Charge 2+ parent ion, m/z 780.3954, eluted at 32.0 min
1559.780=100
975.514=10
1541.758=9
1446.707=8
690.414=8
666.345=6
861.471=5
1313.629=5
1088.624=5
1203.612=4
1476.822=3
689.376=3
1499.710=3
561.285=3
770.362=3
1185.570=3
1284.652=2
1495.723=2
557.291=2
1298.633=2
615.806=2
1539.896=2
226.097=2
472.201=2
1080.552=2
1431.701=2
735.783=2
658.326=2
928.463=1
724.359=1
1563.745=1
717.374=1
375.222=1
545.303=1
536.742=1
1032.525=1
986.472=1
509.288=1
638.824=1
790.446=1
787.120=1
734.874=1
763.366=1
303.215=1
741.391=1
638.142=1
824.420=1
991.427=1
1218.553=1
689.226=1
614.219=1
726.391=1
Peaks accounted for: 375.222 y3+ +VEK | 561.285 y5+ +AD | 689.376 y6+ +K | 790.446 y7+ +T | 861.471 y8+ +A | 975.514 y9+ +N | 1203.612 y11+ +DI | 666.345 y12++ +Q | 1446.707 y13+ +D | 472.201 b4+ | 770.362 b7+ +INA | 1185.570 b11+ | 1284.652 b12+ +V | 1559.780 parent+
Assignment: LDQDINATKADVEK
Confidence in the match: high
Modifications: none
Theoretical neutral mass: 1558.7839 Da
Precursor mass error: -4.9 ppm
Protein match: Cdc42-interacting protein 4 (TRIP10, Q15642)
Position in protein: 158-171
Measured neutral mass: 1558.776 Da

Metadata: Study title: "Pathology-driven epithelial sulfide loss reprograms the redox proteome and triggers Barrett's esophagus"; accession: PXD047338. Species sampled: Homo sapiens. The digesting enzyme was trypsin. Note that the instrument was timsTOF Pro 2.